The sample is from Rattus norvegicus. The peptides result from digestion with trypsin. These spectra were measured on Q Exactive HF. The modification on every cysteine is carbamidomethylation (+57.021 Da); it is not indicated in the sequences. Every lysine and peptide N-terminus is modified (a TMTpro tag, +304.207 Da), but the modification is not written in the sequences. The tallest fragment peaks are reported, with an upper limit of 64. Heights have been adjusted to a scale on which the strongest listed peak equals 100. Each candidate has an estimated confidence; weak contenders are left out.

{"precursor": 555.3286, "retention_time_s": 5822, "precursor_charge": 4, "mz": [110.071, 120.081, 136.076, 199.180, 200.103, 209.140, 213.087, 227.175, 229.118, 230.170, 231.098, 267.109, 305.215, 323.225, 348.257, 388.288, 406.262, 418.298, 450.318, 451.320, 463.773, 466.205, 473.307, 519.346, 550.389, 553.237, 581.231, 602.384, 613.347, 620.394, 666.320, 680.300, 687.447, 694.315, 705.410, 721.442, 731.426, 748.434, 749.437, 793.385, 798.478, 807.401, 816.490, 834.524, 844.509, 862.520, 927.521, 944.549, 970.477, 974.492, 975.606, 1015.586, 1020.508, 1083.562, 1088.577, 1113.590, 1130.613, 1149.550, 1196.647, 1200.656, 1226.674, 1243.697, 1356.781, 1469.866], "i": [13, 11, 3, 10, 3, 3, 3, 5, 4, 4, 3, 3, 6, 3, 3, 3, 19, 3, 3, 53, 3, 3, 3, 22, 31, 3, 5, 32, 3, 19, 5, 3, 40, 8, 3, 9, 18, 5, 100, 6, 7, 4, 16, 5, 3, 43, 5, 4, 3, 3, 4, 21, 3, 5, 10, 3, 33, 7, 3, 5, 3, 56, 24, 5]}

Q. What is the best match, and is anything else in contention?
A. TLTELILDAQEHVK
Match confidence: high
Lower-ranked matches: n/a

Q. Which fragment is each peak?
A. Imm-H 110.071, internal LI-CO 199.180, internal AQ 200.103, internal TE-H2O 213.087, internal LI 227.175, internal LD 229.118, internal TE 231.098, internal EH 267.109, intact tag 305.215, b1 406.262, y1 451.320, y5-H2O++ 463.773, internal AQEH 466.205, b2 519.346, y2 550.389, b3-H2O 602.384, y8-H2O++ 613.347, b3 620.394, y3 687.447, a4 721.442, b4-H2O 731.426, b4 749.437, y4-H2O 798.478, y4 816.490, a5 834.524, b5-H2O 844.509, b5 862.520, y5-NH3 927.521, y5 944.549, b6 975.606, y6 1015.586, y7-NH3 1113.590, y7 1130.613, y8-NH3 1226.674, y8 1243.697, y9 1356.781, y10 1469.866

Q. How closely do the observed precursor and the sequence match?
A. From the calculated m/z, 555.3289, an error of -0.6 ppm follows.

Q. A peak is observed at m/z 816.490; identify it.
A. The peak at m/z 816.490 is the ion y4, which here means the last 4 residues (EHVK), charge 1+.